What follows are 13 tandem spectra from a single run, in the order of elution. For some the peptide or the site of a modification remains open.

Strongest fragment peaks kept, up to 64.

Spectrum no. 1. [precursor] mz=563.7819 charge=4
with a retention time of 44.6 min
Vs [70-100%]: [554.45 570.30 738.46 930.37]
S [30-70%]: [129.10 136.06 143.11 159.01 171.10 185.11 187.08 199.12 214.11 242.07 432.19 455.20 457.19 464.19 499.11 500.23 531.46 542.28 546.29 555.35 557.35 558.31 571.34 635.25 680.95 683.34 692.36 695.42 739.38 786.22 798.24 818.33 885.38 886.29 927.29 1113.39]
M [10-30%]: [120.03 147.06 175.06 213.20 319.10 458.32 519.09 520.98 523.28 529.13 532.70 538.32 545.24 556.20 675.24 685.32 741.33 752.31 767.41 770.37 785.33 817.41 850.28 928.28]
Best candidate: RGDQLLSVNGVSVEGE(cam)NHER - weak, 55%; or RGDQLLSVNGVSVE(cam)GENHER - very weak, 10%; or anything else - very weak, 35%
Observed mass: 2251.098 Da
Peak annotations for the first candidate: {"175.06": "y1 +R", "741.33": "y5", "798.24": "y6 +G", "927.29": "y7 +E", "464.19": "y7²⁺", "1113.39": "y9 +SV", "557.35": "y9²⁺", "635.25": "y11²⁺ +GV", "692.36": "y12²⁺ +N", "785.33": "y14²⁺ +SV", "214.11": "b2 +RG", "457.19": "b4 +DQ", "683.34": "b6 +LL", "770.37": "b7 +S", "520.98": "b10²⁺ +VNG", "538.32": "y4-NH3", "752.31": "b7-H2O", "129.10": "a1", "570.30": "b5 or b11²⁺", "928.28": "y7 isotope"}

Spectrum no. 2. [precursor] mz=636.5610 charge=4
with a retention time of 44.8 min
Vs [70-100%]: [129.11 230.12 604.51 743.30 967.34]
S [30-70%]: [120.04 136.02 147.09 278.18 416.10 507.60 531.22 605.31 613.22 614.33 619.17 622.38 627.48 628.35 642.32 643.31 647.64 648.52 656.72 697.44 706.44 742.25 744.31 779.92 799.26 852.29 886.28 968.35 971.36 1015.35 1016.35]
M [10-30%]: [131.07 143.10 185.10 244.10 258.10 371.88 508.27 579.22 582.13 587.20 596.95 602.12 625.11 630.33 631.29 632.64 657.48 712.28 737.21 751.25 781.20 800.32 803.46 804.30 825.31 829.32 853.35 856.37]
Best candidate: KEGQH(cam)VTGSPFSVM(ox)VSGPGPADASK - very weak, 35%; or anything else - moderate, 65%
Observed mass: 2542.215 Da
Peak annotations: {"147.09": "y1 +K", "742.25": "y8", "371.88": "y8²⁺", "799.26": "y9 +G", "886.28": "y10 +S", "825.31": "y17²⁺", "258.10": "b2 +KE", "613.22": "b11²⁺", "656.72": "b12²⁺ +S", "706.44": "b13²⁺ +V", "779.92": "b14²⁺ +M(ox)", "829.32": "b15²⁺ +V", "781.20": "y9-H2O", "230.12": "a2", "120.04": "immonium F", "800.32": "y9 isotope"}

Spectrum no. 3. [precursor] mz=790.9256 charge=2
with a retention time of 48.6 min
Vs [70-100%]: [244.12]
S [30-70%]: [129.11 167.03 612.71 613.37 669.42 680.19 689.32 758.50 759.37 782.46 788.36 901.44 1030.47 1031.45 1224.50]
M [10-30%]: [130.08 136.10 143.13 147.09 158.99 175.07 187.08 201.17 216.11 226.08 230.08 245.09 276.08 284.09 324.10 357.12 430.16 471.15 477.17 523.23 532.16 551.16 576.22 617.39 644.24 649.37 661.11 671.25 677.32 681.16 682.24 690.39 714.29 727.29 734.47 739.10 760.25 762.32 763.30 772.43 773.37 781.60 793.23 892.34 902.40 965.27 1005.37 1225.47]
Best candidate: NEIH(cam)EIVLVGGSTR - strong, 90%
Explained intensity: 53%
Bond coverage: 10 of 13
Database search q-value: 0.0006
Organism: Exaiptasia diaphana
Observed mass: 1579.837 Da
Peak annotations: {"175.07": "y1 +R", "276.08": "y2 +T", "477.17": "y5 +GGS", "576.22": "y6 +V", "689.32": "y7 +L", "788.36": "y8 +V", "901.44": "y9 +I", "1030.47": "y10 +E", "1224.50": "y11 +H(cam)", "612.71": "y11²⁺", "669.42": "y12²⁺ +I", "244.12": "b2 +NE", "357.12": "b3 +I", "551.16": "b4 +H(cam)", "680.19": "b5 +E", "793.23": "b6 +I", "892.34": "b7 +V", "1005.37": "b8 +L", "671.25": "y7-H2O", "226.08": "b2-H2O", "216.11": "a2", "523.23": "a4", "681.16": "b5 isotope", "690.39": "y7 isotope", "902.40": "y9 isotope", "1031.45": "y10 isotope", "1225.47": "y11 isotope"}

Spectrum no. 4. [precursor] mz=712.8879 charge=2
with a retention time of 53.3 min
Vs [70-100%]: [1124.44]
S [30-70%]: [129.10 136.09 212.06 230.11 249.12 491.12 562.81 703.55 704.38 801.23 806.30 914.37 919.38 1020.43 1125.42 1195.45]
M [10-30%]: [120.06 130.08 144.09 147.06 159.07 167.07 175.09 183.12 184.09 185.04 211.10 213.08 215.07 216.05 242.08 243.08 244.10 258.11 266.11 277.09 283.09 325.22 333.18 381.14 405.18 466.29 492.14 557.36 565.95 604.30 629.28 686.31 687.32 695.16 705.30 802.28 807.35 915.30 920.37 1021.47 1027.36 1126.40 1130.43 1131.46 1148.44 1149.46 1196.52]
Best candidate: YLQTLTTISAE(cam)K - moderate, 75%; or anything else - very weak, 25%
Observed mass: 1423.761 Da
Peak annotations: {"147.06": "y1 +K", "333.18": "y2 +E(cam)", "491.12": "y4 +SA", "604.30": "y5 +I", "705.30": "y6 +T", "806.30": "y7 +T", "919.38": "y8 +L", "1020.43": "y9 +T", "1148.44": "y10 +Q", "277.09": "b2 +YL", "405.18": "b3 +Q", "249.12": "a2", "703.55": "p-H2O²⁺", "807.35": "y7 isotope", "920.37": "y8 isotope", "1149.46": "y10 isotope"}

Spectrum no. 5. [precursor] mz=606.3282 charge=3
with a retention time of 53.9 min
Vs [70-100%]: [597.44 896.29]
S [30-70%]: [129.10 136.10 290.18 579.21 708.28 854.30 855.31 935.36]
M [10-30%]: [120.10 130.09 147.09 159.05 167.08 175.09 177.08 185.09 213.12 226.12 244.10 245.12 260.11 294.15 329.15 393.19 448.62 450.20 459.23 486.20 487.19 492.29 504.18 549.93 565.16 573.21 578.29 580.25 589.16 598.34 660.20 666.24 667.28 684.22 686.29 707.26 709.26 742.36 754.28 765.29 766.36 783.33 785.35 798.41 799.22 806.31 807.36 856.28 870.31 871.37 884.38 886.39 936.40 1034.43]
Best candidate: (cam)-HVVFGSVVEGM(ox)DVIKK - weak, 55%; or H(cam)VVFGSVVEGM(ox)DVIKK - very weak, 15%; or anything else - very weak, 30%
Observed mass: 1815.963 Da
Peak annotations for the first candidate: {"147.09": "y1 +K", "487.19": "y4 +VIK", "806.31": "y7 +GM(ox)D", "935.36": "y8 +E", "1034.43": "y9 +V", "294.15": "b2 +(cam)-HV", "393.19": "b3 +V", "597.44": "b5 +FG", "684.22": "b6 +S", "783.33": "b7 +V", "129.10": "y1-H2O", "579.21": "b5-H2O", "765.29": "b7-H2O", "167.08": "a1", "666.24": "b6-H2O or b12²⁺", "120.10": "immonium F", "598.34": "b5 isotope", "766.36": "b7-H2O isotope", "807.36": "y7 isotope", "936.40": "y8 isotope"}

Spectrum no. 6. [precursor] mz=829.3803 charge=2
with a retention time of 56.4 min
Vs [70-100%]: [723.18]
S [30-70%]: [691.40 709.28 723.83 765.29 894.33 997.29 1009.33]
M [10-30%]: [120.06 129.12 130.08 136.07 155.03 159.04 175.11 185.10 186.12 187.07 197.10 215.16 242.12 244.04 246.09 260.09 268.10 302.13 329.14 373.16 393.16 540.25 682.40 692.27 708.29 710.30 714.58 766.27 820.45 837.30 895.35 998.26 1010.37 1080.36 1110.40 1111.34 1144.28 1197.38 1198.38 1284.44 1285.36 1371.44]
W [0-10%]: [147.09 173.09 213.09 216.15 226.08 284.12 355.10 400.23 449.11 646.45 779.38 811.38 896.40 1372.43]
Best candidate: VIPGFM(ox)C(cam)QGGD(cam)FTR - moderate, 70%; or anything else - very weak, 30%
Observed mass: 1656.746 Da
Peak annotations: {"175.11": "y1 +R", "709.28": "y6", "837.30": "y7 +Q", "997.29": "y8 +C(cam)", "1144.28": "y9 +M(ox)", "646.45": "y10²⁺ +F", "723.18": "y12²⁺ +PG", "213.09": "b2 +VI", "185.10": "a2", "820.45": "p-H2O²⁺", "120.06": "immonium F", "710.30": "y6 isotope", "998.26": "y8 isotope"}

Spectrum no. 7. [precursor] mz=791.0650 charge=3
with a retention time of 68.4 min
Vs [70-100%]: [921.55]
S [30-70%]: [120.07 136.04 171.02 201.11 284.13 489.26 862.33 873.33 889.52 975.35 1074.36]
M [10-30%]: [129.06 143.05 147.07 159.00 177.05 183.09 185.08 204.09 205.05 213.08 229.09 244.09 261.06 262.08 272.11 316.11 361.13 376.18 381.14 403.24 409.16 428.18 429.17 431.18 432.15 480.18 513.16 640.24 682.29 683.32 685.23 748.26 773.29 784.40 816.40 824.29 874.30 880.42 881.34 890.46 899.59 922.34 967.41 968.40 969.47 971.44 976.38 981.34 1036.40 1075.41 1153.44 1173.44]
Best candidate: AVIFVPISGWH(cam)GDNM(ox)IEPSTK - very weak, 20%; or AVIFVPISGWHGDNM(ox)IE(cam)PSTK - very weak, 10%; or AVIFVPISGWHGD(cam)NM(ox)IEPSTK - very weak, 5%; or anything else - moderate, 65%
Observed mass: 2370.173 Da
Peak annotations for the first candidate: {"147.07": "y1 +K", "773.29": "y13²⁺", "816.40": "y14²⁺ +S", "873.33": "y15²⁺ +I", "921.55": "y16²⁺ +P", "971.44": "y17²⁺ +V", "171.02": "b2 +AV", "284.13": "b3 +I", "431.18": "b4 +F", "129.06": "y1-H2O", "143.05": "a2", "403.24": "a4", "120.07": "immonium F", "159.00": "immonium W"}

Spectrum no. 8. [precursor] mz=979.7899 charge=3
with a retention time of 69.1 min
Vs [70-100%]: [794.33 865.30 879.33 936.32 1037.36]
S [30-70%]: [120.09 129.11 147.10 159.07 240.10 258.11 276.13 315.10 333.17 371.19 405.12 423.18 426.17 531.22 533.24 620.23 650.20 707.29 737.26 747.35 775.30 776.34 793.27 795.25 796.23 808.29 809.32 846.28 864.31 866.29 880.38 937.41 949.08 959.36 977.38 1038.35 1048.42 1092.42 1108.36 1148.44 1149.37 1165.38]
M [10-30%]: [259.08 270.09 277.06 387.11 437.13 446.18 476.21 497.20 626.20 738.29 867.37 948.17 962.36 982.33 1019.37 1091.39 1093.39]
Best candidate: EKLC(cam)YVALDFEQEM(ox)QTAASSSSLE(cam)K - moderate, 75%; or anything else - very weak, 25%
Observed mass: 2936.348 Da
Peak annotations: {"147.10": "y1 +K", "333.17": "y2 +E(cam)", "446.18": "y3 +L", "533.24": "y4 +S", "620.23": "y5 +S", "707.29": "y6 +S", "794.33": "y7 +S", "865.30": "y8 +A", "936.32": "y9 +A", "1037.36": "y10 +T", "1165.38": "y11 +Q", "258.11": "b2 +EK", "371.19": "b3 +L", "531.22": "b4 +C(cam)", "793.27": "b6 +YV", "864.31": "b7 +A", "977.38": "b8 +L", "1092.42": "b9 +D", "1019.37": "y10-H2O", "775.30": "b6-H2O", "846.28": "b7-H2O", "959.36": "b8-H2O", "120.09": "immonium F", "795.25": "y7 isotope", "866.29": "y8 isotope", "937.41": "y9 isotope", "1038.35": "y10 isotope", "1093.39": "b9 isotope"}

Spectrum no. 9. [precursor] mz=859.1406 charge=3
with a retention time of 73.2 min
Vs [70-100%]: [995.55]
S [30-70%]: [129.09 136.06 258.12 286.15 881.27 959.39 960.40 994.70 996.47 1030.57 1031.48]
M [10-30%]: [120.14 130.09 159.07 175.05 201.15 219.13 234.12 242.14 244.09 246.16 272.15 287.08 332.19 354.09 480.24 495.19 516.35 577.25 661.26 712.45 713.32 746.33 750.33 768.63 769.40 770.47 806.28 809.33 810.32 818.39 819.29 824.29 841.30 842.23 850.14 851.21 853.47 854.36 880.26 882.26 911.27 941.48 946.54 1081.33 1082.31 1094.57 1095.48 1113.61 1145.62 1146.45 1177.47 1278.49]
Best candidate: VE(cam)TGILKPGM(ox)VVTFAPTAITTEVK - very weak, 25%; or (cam)-VETGILKPGM(ox)VVTFAPTAITTEVK - very weak, 15%; or anything else - weak, 60%
Observed mass: 2574.400 Da
Peak annotations for the first candidate: {"246.16": "y2 +VK", "577.25": "y5 +TTE", "959.39": "y9", "480.24": "y9²⁺", "1030.57": "y10 +A", "1177.47": "y11 +F", "1278.49": "y12 +T", "841.30": "y16²⁺", "1095.48": "y21²⁺", "1145.62": "y22²⁺ +T", "286.15": "b2 +VE(cam)", "809.33": "b15²⁺", "129.09": "y1-H2O", "941.48": "y9-H2O", "258.12": "a2", "853.47": "p-H2O³⁺", "120.14": "immonium F", "960.40": "y9 isotope", "1031.48": "y10 isotope"}

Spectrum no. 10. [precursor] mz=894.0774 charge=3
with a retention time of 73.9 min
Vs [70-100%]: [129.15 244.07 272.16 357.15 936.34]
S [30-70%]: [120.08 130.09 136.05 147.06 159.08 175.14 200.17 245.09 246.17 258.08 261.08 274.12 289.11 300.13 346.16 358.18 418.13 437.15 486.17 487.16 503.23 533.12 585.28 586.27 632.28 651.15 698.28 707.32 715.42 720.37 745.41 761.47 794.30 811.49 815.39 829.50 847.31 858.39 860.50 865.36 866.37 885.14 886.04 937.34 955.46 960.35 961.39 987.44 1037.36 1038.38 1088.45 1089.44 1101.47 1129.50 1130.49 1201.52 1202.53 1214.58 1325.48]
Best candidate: unassigned
Observed mass: 2679.210 Da

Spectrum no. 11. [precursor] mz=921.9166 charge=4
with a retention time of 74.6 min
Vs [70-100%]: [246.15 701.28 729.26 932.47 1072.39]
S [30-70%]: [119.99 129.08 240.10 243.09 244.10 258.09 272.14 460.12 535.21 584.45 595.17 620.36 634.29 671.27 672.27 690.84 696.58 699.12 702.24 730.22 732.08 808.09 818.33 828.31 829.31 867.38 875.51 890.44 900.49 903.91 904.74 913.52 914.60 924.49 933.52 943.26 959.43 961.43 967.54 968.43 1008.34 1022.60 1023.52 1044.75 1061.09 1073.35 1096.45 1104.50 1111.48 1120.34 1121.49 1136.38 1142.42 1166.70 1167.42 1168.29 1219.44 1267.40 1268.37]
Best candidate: FLDEH(cam)PGGEEVLLEQAGGDATENFEDVGHSSDAR - very weak, 35%; or FLDE(cam)HPGGEEVLLEQAGGDATENFEDVGHSSDAR - very weak, 15%; or FLD(cam)EHPGGEEVLLEQAGGDATENFEDVGHSSDAR - very weak, 15%; or anything else - very weak, 35%
Observed mass: 3683.637 Da
Peak annotations for the first candidate: {"246.15": "y2 +AR", "535.21": "y5 +SSD", "672.27": "y6 +H", "729.26": "y7 +G", "828.31": "y8 +V", "943.26": "y9 +D", "1072.39": "y10 +E", "1219.44": "y11 +F", "903.91": "y17²⁺", "932.47": "y18²⁺ +G", "1096.45": "y21²⁺ +EQA", "1142.42": "y32³⁺", "1267.40": "b11", "634.29": "b11²⁺", "690.84": "b12²⁺ +L", "243.09": "b2-H2O", "119.99": "immonium F", "730.22": "y7 isotope", "1073.35": "y10 isotope", "1268.37": "b11 isotope"}

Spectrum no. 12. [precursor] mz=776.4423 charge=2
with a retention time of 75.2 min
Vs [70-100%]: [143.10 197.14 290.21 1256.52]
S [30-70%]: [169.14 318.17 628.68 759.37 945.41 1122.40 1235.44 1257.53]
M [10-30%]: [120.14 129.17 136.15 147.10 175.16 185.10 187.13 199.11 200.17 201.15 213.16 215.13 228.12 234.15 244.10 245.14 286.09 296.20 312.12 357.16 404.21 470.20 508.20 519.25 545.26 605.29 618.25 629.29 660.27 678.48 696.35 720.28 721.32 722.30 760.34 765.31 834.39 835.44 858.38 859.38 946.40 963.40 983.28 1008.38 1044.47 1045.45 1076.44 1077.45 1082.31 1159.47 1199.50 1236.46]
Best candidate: VPVPDVSVVD(cam)LTVR - weak, 45%; or anything else - weak, 55%
Observed mass: 1550.870 Da
Peak annotations: {"175.16": "y1 +R", "660.27": "y5", "759.37": "y6 +V", "858.38": "y7 +V", "945.41": "y8 +S", "1044.47": "y9 +V", "1256.52": "y11 +PD", "628.68": "y11²⁺", "678.48": "y12²⁺ +V", "197.14": "b2 +VP", "296.20": "b3 +V", "508.20": "b5 +PD", "357.16": "y3-H2O", "470.20": "y4-H2O", "169.14": "a2", "1159.47": "y10 or b11-H2O", "760.34": "y6 isotope", "946.40": "y8 isotope", "1045.45": "y9 isotope", "1257.53": "y11 isotope"}

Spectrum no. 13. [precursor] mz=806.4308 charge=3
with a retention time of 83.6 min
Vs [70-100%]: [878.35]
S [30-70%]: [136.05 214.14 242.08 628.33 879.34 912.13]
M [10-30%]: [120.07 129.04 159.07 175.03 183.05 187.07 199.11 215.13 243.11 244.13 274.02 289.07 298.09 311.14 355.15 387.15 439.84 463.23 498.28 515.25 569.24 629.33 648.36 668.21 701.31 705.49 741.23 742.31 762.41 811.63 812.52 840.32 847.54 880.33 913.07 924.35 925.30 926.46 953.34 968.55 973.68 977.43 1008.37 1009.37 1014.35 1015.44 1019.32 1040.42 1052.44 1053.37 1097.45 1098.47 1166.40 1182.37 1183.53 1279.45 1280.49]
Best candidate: (cam)-AIIC(cam)IISNPVNSTVPIASEAYK - weak, 40%; or anything else - weak, 60%
Observed mass: 2416.271 Da
Peak annotations: {"668.21": "y6", "878.35": "y8 +PI", "439.84": "y8²⁺", "977.43": "y9 +V", "1279.45": "y12 +NST", "129.04": "b1 +(cam)-A", "242.08": "b2 +I", "355.15": "b3 +I", "515.25": "b4 +C(cam)", "628.33": "b5 +I", "741.23": "b6 +I", "924.35": "b8-H2O", "214.14": "a2", "136.05": "immonium Y", "629.33": "b5 isotope", "879.34": "y8 isotope", "1280.49": "y12 isotope"}

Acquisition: Species of origin: Exaiptasia diaphana. Proteins were proteolysed with trypsin. Run on Orbitrap Fusion Lumos, fragmented with HCD. Fragment masses are of low resolution, good to about 0.5 m/z.